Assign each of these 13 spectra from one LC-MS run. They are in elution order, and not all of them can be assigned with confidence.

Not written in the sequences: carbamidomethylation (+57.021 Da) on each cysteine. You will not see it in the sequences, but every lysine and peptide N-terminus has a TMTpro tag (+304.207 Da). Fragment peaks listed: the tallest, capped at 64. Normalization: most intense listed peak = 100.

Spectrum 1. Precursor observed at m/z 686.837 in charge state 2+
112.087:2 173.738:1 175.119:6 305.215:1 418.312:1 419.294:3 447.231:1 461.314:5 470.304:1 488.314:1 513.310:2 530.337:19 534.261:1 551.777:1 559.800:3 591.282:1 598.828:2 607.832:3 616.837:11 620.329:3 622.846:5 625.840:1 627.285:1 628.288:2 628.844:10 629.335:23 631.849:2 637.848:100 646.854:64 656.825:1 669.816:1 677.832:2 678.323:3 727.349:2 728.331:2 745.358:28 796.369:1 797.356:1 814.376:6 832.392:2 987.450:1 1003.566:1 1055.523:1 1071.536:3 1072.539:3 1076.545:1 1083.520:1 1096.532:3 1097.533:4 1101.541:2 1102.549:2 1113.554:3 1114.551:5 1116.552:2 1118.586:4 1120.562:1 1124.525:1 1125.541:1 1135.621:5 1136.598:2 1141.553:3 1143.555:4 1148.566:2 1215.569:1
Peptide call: RS[Phospho]PGGSGGASR (secure, 99%)
Interpreted peaks: y1+ 175.119, y5+ 447.231, y6+ 534.261, y7+ 591.282, y9+ 745.358, b1+ 461.314, y9-H2O+ 727.349, y9-NH3+ 728.331, y10-H3PO4+ 814.376, b2-H3PO4+ 530.337, parent-H3PO4++ 637.848, parent-H2O++ 677.832, parent-NH3++ 678.323, imm R-NH3 112.087, intact tag 305.215

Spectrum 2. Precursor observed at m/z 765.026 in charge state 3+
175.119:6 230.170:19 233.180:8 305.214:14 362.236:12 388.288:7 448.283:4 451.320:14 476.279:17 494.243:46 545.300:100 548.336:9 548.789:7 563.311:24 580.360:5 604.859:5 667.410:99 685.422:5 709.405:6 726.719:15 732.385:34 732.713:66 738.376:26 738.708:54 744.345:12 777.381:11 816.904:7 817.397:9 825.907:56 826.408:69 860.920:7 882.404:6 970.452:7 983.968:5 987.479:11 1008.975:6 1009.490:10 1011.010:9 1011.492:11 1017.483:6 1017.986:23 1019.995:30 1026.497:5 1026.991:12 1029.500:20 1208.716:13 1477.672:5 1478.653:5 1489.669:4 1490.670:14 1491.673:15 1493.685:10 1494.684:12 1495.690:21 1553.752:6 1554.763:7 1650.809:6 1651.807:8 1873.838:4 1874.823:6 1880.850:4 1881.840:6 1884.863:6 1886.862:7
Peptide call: GNS[Phospho]PPSSGEACREEK (probable, 90%)
Interpreted peaks: y1+ 451.320, y2+ 580.360, y3+ 709.405, y6++ 548.789, y11+ 1553.752, y11++ 777.381, y12+ 1650.809, y12++ 825.907, b1+ 362.236, b2+ 476.279, y12-H2O++ 816.904, y12-NH3++ 817.397, b3-H3PO4+ 545.300, a2+ 448.283, intact tag 305.214, y12++ M+1 826.408, y11+ M+1 1554.763, y12+ M+1 1651.807

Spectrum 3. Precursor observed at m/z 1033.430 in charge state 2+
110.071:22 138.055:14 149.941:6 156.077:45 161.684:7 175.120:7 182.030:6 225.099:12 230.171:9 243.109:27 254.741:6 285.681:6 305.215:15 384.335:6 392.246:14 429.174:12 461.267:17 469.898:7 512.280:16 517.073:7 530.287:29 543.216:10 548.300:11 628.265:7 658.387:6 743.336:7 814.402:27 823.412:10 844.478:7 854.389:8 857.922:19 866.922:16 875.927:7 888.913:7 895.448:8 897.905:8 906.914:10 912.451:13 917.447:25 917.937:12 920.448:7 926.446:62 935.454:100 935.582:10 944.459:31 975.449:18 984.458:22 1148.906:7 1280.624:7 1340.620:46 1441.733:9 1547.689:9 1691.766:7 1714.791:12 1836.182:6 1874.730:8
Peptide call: SS[Phospho]S[Phospho]PRGEASSLNGESH (uncertain, 50%); else SSS[Phospho]PRGEAS[Phospho]SLNGESH (outside chance, 30%); else SS[Phospho]SPRGEAS[Phospho]SLNGESH (outside chance, 10%)
Same sequence; the site is what is uncertain.
Interpreted peaks, assuming the first: y1+ 156.077, y2+ 243.109, y4+ 429.174, y5+ 543.216, y7+ 743.336, y13+ 1340.620, b1+ 392.246, y2-H2O+ 225.099, b2-H3PO4+ 461.267, b3-H3PO4+ 628.265, b15-H3PO4++ 906.914, imm H 110.071, intact tag 305.215

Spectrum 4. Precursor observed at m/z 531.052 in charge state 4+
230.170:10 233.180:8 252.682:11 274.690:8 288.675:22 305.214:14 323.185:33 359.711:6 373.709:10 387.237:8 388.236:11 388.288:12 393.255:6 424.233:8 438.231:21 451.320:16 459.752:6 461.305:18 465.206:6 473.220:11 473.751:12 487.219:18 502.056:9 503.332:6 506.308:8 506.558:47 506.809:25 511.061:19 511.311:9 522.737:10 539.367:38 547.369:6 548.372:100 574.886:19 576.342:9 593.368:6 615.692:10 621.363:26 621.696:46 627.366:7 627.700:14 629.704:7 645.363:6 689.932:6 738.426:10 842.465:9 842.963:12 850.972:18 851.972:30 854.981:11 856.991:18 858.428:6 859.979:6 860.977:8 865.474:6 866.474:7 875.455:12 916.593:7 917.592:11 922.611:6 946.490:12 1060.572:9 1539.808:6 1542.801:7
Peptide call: RDS[Phospho]TEAPKPK (secure, 99%)
Interpreted peaks: y1+ 451.320, y2+ 548.372, y2++ 274.690, y4++ 539.367, y5++ 574.886, y7++ 689.932, b2+ 576.342, b2++ 288.675, b5++ 487.219, b6++ 522.737, b3-H3PO4+ 645.363, b3-H3PO4++ 323.185, b4-H3PO4++ 373.709, b5-H3PO4+ 875.455, b5-H3PO4++ 438.231, b6-H3PO4+ 946.490, b6-H3PO4++ 473.751, b8-H3PO4++ 738.426, parent-H3PO4++++ 506.558, intact tag 305.214, parent-H3PO4++++ M+1 506.809

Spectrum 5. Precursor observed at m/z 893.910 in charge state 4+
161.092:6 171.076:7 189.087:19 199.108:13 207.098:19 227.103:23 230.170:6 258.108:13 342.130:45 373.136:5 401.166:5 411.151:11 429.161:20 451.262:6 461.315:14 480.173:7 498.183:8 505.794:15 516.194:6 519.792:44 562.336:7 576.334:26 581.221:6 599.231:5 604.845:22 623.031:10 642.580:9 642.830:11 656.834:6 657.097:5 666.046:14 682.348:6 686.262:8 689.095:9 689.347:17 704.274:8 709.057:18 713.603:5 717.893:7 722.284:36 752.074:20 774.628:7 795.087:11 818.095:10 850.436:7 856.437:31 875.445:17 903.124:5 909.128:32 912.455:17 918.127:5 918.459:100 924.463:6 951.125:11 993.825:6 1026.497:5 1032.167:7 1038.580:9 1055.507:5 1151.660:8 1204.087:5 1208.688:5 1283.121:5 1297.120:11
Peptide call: RPGTQGHLGPEKEEEES[Phospho]DGEPEDSSTS (probable, 95%)
Interpreted peaks: y2+ 207.098, y7+ 722.284, b1+ 461.315, b6++ 451.262, b7+ 1038.580, b7++ 519.792, b8+ 1151.660, b8++ 576.334, b9+ 1208.688, b9++ 604.845, b11++ 717.893, b12+++ 623.031, b13+++ 666.046, b14+++ 709.057, b15+++ 752.074, b16+++ 795.087, b20+++ 951.125, y2-H2O+ 189.087, y7-H2O+ 704.274, internal-PED 342.130, internal-PEDS 429.161, internal-PEDSS 516.194

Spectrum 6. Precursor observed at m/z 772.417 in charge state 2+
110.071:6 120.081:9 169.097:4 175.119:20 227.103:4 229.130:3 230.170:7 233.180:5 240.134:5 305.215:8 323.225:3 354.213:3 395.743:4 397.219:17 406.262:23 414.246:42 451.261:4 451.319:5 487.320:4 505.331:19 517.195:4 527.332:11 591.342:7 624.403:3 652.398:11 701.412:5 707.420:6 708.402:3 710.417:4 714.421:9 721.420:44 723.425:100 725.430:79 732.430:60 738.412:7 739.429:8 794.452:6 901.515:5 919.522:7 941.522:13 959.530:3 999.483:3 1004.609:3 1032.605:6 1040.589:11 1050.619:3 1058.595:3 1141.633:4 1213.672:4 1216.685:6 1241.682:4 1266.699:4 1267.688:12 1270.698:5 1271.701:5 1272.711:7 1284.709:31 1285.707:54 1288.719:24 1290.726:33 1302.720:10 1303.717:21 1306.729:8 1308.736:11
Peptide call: TVFS[Phospho]PTLPAAR (secure, 99%)
Interpreted peaks: y1+ 175.119, y4+ 414.246, y5+ 527.332, y7+ 725.430, b1+ 406.262, b2+ 505.331, b3+ 652.398, y2-NH3+ 229.130, y4-NH3+ 397.219, y7-H2O+ 707.420, y7-NH3+ 708.402, y7-H2O++ 354.213, y8-H3PO4+ 794.452, y9-H3PO4+ 941.522, y10-H3PO4+ 1040.589, b2-H2O+ 487.320, b4-H3PO4+ 721.420, b6-H3PO4+ 919.522, b6-H2O+ 999.483, b7-H3PO4+ 1032.605, a3+ 624.403, parent-H3PO4++ 723.425, internal-PA 169.097, internal-PAA 240.134, imm F 120.081, intact tag 305.215

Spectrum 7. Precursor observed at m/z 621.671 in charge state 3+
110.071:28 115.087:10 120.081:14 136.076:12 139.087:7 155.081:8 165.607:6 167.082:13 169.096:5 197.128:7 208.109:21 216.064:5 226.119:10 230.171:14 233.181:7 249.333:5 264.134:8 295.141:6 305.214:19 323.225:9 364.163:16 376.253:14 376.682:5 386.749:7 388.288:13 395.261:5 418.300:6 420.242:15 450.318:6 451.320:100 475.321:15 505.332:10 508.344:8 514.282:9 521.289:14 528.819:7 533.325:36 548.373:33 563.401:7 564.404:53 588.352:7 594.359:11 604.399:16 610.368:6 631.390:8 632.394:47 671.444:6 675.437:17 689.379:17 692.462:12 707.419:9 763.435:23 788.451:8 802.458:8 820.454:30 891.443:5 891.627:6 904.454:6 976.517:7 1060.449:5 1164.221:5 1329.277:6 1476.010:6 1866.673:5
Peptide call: DLVMGSS[Phospho]PQLK (favoured, 80%); else DLVMGS[Phospho]SPQLK (outside chance, 15%)
Same sequence; the site is what is uncertain.
Interpreted peaks, assuming the first: y1+ 451.320, y2+ 564.404, y3+ 692.462, y4++ 395.261, b1+ 420.242, b2+ 533.325, b3+ 632.394, b4+ 763.435, b5+ 820.454, y3-NH3+ 675.437, y4-NH3++ 386.749, b7-H3PO4+ 976.517, a2+ 505.332, a3+ 604.399, internal-PQ 226.119, intact tag 305.214

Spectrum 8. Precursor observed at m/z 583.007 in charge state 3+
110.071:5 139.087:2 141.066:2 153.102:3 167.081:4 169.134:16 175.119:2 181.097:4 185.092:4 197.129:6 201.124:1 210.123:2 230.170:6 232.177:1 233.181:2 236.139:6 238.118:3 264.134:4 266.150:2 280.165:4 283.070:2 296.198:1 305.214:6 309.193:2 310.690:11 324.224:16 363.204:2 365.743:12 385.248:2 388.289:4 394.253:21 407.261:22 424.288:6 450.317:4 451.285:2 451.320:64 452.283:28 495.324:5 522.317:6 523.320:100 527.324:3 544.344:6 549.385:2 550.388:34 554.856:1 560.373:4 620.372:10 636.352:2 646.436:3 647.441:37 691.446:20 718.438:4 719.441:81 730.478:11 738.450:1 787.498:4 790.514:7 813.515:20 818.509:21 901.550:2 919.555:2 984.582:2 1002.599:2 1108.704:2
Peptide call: FAPVVTT[Phospho]PVK (secure, 99%)
Interpreted peaks: y1+ 451.320, y2+ 550.388, y3+ 647.441, y3++ 324.224, b1+ 452.283, b2+ 523.320, b3+ 620.372, b4+ 719.441, b5+ 818.509, b6+ 919.555, y4-H3PO4+ 730.478, y4-H3PO4++ 365.743, b6-H2O+ 901.550, b7-H3PO4+ 1002.599, a1+ 424.288, a2+ 495.324, a4+ 691.446, a5+ 790.514, internal-PV-CO 169.134, internal-PV 197.129, internal-VT 201.124, internal-TT[Phospho] 283.070, internal-PVV 296.198, intact tag 305.214

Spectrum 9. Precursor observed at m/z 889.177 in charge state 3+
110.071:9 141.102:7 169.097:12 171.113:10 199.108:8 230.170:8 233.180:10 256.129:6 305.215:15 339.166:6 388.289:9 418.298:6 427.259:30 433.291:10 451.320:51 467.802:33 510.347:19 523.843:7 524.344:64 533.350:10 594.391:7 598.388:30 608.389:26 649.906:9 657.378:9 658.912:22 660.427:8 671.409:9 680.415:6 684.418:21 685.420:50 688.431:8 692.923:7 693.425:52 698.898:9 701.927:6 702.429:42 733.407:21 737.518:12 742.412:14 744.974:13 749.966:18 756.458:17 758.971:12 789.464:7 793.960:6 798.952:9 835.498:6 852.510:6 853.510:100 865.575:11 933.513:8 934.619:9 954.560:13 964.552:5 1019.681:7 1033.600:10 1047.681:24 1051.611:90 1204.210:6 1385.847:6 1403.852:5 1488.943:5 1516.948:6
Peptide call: KQS[Phospho]LPATSIPTPASFK (secure, 99%)
Interpreted peaks: y1+ 451.320, y2+ 598.388, y3+ 685.420, y4+ 756.458, y5+ 853.510, y5++ 427.259, y6+ 954.560, y7+ 1051.611, b1+ 737.518, b2+ 865.575, b2++ 433.291, b6++ 657.378, y5-H2O+ 835.498, y7-H2O+ 1033.600, b3-H3PO4++ 467.802, b4-H3PO4+ 1047.681, b4-H3PO4++ 524.344, b6-H3PO4++ 608.389, b7-H3PO4++ 658.912, b7-H2O++ 698.898, b8-H3PO4+ 1403.852, b8-H3PO4++ 702.429, b8-H2O++ 742.412, b9-H3PO4+ 1516.948, b9-H3PO4++ 758.971, b9-H2O++ 798.952, internal-PA-CO 141.102, internal-PA 169.097, internal-PT-CO 171.113, internal-PT 199.108, internal-PAS 256.129, intact tag 305.215

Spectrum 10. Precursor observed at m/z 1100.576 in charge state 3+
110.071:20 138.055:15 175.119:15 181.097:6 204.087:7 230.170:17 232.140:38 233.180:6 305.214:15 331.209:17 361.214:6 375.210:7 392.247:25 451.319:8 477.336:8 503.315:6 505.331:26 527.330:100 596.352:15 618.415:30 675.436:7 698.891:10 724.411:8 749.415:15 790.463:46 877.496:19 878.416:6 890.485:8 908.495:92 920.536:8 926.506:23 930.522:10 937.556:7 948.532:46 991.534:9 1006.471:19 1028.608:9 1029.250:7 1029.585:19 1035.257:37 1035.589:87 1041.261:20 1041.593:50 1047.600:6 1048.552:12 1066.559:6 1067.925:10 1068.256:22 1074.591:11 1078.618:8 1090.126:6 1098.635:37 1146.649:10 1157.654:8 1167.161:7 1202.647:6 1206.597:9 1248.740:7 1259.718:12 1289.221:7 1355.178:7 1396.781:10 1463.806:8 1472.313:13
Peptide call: SLLGDSAPTLHLNKGT[Phospho]PSQS[Phospho]PVVGR (secure, 99%)
Interpreted peaks: y1+ 175.119, y2+ 232.140, y3+ 331.209, y5+ 527.330, y9+ 1006.471, b1+ 392.247, b2+ 505.331, b3+ 618.415, b4+ 675.436, b5+ 790.463, b6+ 877.496, b7+ 948.532, b10+ 1259.718, b11+ 1396.781, b11++ 698.891, b14++ 1028.608, y6-H3PO4+ 596.352, y7-H3PO4+ 724.411, y9-H3PO4+ 908.495, b7-H2O+ 930.522, b16-H3PO4++ 1098.635, a2+ 477.336, a7+ 920.536, imm H 110.071, intact tag 305.214

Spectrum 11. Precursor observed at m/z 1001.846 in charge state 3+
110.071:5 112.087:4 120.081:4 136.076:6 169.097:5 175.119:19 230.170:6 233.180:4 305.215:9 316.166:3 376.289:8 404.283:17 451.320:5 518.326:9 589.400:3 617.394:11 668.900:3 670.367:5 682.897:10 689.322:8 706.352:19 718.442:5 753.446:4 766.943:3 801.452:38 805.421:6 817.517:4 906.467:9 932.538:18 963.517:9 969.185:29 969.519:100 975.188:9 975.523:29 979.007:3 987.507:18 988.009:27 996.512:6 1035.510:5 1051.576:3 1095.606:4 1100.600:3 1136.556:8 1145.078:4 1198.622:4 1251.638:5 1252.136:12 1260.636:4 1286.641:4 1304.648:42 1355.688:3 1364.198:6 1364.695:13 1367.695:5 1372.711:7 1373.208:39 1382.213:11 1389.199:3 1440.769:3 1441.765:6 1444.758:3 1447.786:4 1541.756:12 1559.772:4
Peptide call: VNVTVDYIRPAS[Phospho]PATETVPAFSER (secure, 99%)
Interpreted peaks: y1+ 175.119, y6+ 706.352, y7+ 805.421, y8+ 906.467, y9+ 1035.510, y10+ 1136.556, y12+ 1304.648, b1+ 404.283, b2+ 518.326, b3+ 617.394, b4+ 718.442, b5+ 817.517, b6+ 932.538, b7+ 1095.606, b9++ 682.897, b11++ 766.943, y6-NH3+ 689.322, y12-H2O+ 1286.641, y15-H3PO4+ 1541.756, y18-H3PO4++ 987.507, y21-H3PO4++ 1145.078, y23-H3PO4++ 1251.638, b12-H3PO4++ 801.452, b18-H3PO4++ 1100.600, a1+ 376.289, a3+ 589.400, parent-H3PO4+++ 969.185, internal-PA 169.097, internal-PAF 316.166, imm R-NH3 112.087, imm F 120.081, imm Y 136.076, intact tag 305.215, y18-H3PO4++ M+1 988.009, y23-H3PO4++ M+1 1252.136

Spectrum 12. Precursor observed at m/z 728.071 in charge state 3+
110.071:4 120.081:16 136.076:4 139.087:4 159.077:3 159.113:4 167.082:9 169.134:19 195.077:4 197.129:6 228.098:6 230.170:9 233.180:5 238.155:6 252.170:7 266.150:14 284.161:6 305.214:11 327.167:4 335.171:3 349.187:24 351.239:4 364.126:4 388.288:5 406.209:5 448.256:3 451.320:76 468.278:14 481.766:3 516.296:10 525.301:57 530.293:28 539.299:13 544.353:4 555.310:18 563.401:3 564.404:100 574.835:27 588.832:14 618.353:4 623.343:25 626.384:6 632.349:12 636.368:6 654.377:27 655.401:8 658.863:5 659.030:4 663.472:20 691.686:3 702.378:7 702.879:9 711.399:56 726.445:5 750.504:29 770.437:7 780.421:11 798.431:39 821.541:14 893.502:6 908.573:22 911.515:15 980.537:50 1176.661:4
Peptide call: YSVGSLS[Phospho]PVSASVLK (secure, 99%)
Interpreted peaks: y1+ 451.320, y2+ 564.404, y3+ 663.472, y4+ 750.504, y5+ 821.541, y6+ 908.573, b1+ 468.278, b2+ 555.310, b3+ 654.377, b4+ 711.399, b5+ 798.431, b6+ 911.515, b3-H2O+ 636.368, b5-H2O+ 780.421, b6-H2O+ 893.502, b7-H3PO4+ 980.537, b9-H3PO4+ 1176.661, a3+ 626.384, a5+ 770.437, internal-SA 159.077, internal-PV-CO 169.134, internal-PV 197.129, internal-PVS-H2O 266.150, internal-PVS 284.161, internal-S[Phospho]PV 364.126, imm Y 136.076, intact tag 305.214

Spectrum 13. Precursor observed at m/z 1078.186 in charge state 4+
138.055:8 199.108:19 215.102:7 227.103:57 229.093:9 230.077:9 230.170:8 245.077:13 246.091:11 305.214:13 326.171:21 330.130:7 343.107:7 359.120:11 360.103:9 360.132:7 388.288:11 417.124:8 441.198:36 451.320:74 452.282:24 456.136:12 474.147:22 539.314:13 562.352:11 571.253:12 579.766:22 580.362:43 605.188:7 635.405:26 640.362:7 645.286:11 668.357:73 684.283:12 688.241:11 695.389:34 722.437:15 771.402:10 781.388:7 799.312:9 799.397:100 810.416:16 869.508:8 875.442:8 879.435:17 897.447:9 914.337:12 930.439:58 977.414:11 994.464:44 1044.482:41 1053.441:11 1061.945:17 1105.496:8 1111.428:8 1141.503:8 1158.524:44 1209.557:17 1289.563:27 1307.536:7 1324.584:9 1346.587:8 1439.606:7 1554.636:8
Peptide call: FSEMMNNMGGDEDVDLPEVDGADDDSQDS[Phospho]DDEK (secure, 98%)
Interpreted peaks: y1+ 451.320, y2+ 580.362, y3+ 695.389, y4+ 810.416, y5+ 977.414, y8+ 1307.536, b1+ 452.282, b2+ 539.314, b3+ 668.357, b4+ 799.397, b5+ 930.439, b6+ 1044.482, b7+ 1158.524, b8+ 1289.563, b9+ 1346.587, y2-H2O+ 562.352, y5-H3PO4+ 879.435, y6-H3PO4+ 994.464, y8-H3PO4+ 1209.557, y9-H3PO4+ 1324.584, y10-H3PO4+ 1439.606, y11-H3PO4+ 1554.636, y17-H3PO4++ 1061.945, b4-H2O+ 781.388, b7-NH3+ 1141.503, a3+ 640.362, a4+ 771.402, internal-PE-CO 199.108, internal-DV 215.102, internal-PE 227.103, internal-NN 229.093, internal-GGD 230.077, internal-DE 245.077, internal-MN 246.091, internal-DLP 326.171, internal-DVD 330.130, internal-GGDE 359.120, internal-DED 360.103, internal-MNN 360.132, internal-GDED 417.124, internal-PEVD 441.198, intact tag 305.214

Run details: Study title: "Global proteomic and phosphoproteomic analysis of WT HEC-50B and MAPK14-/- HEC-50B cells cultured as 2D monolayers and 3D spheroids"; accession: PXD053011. Species: Homo sapiens. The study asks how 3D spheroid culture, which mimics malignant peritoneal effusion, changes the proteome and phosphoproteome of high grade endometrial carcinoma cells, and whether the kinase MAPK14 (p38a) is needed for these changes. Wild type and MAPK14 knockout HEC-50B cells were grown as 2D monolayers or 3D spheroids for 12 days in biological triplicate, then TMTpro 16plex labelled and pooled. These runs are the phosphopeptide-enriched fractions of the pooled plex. Sample conditions: strain: HEC-50B; material: cells; time: 12 days culture; extract: phosphopeptides (Fe-NTA enrichment); mixed conditions: wild type and MAPK14 knockout, 2D monolayer and 3D spheroid; fraction: 1. The enzyme used for digestion was trypsin. The instrument was Orbitrap Exploris 480, and the fragmentation method was HCD.